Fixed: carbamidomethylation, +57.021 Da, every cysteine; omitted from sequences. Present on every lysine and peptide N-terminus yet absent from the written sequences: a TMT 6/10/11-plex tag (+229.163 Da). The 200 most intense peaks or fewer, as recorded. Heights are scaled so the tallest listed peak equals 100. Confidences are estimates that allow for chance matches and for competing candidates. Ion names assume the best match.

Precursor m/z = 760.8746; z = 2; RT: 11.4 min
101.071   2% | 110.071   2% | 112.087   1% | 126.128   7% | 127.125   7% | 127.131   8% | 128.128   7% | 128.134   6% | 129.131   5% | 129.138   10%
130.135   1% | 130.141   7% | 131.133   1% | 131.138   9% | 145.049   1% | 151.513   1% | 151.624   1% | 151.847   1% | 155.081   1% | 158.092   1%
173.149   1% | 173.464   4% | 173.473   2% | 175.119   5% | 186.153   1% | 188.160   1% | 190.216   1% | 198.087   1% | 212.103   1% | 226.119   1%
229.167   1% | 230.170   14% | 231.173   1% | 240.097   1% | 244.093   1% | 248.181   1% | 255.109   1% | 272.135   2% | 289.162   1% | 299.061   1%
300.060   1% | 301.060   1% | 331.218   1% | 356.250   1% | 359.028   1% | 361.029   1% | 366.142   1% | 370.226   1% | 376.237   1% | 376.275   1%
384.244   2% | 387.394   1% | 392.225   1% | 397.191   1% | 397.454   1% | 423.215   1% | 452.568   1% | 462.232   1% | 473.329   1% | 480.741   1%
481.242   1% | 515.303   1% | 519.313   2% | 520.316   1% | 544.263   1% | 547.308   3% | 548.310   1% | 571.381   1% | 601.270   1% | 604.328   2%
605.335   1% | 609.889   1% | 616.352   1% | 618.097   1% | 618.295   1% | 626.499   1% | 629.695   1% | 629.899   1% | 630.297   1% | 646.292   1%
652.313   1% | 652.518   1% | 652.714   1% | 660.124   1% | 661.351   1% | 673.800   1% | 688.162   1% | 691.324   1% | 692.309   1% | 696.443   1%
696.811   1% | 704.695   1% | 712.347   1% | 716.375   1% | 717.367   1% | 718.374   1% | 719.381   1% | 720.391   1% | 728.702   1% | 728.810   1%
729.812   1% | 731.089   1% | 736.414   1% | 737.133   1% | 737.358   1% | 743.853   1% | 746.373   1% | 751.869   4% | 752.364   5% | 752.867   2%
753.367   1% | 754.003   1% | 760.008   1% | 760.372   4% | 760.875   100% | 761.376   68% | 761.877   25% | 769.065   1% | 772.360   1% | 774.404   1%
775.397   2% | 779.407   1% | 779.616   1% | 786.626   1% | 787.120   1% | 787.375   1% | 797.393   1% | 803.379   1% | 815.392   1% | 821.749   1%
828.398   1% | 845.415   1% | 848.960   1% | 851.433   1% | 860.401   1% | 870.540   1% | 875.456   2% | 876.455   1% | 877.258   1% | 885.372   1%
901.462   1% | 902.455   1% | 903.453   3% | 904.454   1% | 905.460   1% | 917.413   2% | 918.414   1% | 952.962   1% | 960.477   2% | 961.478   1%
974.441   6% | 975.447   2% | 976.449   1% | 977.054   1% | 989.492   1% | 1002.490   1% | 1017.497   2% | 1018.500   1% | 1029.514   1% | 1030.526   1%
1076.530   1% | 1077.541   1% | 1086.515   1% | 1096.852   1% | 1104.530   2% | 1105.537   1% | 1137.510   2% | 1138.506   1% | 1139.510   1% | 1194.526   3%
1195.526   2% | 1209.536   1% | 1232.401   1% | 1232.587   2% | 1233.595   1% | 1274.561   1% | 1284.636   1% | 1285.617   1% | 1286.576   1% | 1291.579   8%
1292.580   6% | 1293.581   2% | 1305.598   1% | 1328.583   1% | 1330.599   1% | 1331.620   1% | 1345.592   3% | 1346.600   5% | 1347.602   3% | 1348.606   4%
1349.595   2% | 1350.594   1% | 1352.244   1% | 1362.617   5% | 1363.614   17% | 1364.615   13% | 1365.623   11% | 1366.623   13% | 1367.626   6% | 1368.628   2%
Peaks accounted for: y1 +R = 175.119, y2 +N = 289.162, y6 = 618.295, y8 +GQ = 803.379, y9 +G = 860.401, y10 +G = 917.413, y11 +G = 974.441, y12 +Y = 1137.510, y13 +G = 1194.526, b2 +PG = 384.244, b3 +Y = 547.308, b4 +G = 604.328, b5 +G = 661.351, b6 +G = 718.374, b7 +G = 775.397, b8 +Q = 903.453, b9 +G = 960.477, b10 +G = 1017.497, b11 +S = 1104.530, b12 +Q = 1232.587, y1-NH3 = 158.092, y2-NH3 = 272.135, y6-NH3 = 601.270, b11-H2O = 1086.515, a2 = 356.250, a3 = 519.313, a8 = 875.456, a11 = 1076.530, prec-H2O++ = 751.869, prec-NH3++ = 752.364, prec++ = 760.875, Q immonium = 101.071, R-NH3 immonium = 112.087, whole tag = 230.170, reporter = 126.128, reporter = 127.125, reporter = 127.131, reporter = 128.128, reporter = 128.134, reporter = 129.131, reporter = 129.138, reporter = 130.135, reporter = 130.141, reporter = 131.133, reporter = 131.138, whole tag isotope = 231.173, a3 isotope = 520.316, b3 isotope = 548.310, b4 isotope = 605.335, b6 isotope = 719.381, prec-NH3++ isotope = 752.867, prec-NH3++ 2nd isotope = 753.367, prec++ isotope = 761.376, prec++ 2nd isotope = 761.877, a8 isotope = 876.455, b8 isotope = 904.454, b8 2nd isotope = 905.460, y10 isotope = 918.414, b9 isotope = 961.478, y11 isotope = 975.447, y11 2nd isotope = 976.449, b10 isotope = 1018.500, a11 isotope = 1077.541, b11 isotope = 1105.537, y12 isotope = 1138.506, y12 2nd isotope = 1139.510, y13 isotope = 1195.526, b12 isotope = 1233.595
Possible sequences:
  PGYGGGGQGGSQNR, 0.99
PTMs: only the fixed ones; Calculated mass: 1519.7331 Da; Matched intensity: 66%; Bond coverage: 13 of 13; Species: Chaetomium thermophilum; Neutral mass: 1519.735 Da; Residues the ladder does not order: none

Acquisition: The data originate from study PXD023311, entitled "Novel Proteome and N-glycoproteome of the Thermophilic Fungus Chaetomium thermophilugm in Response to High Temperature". The analysed material came from Thermochaetoides thermophila. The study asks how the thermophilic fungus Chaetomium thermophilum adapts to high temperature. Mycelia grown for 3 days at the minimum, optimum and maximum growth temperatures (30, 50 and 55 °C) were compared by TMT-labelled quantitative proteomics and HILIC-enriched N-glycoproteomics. The sample: strain: CGMCC 3.17990; material: mycelium; medium: CCM medium; time: 3 days growth; temperature: 30, 50 and 55 °C mixed in one TMT set; fraction: 1. Proteins were proteolysed with trypsin. The peptide ions were fragmented by HCD; the mass spectrometer was Q Exactive Plus.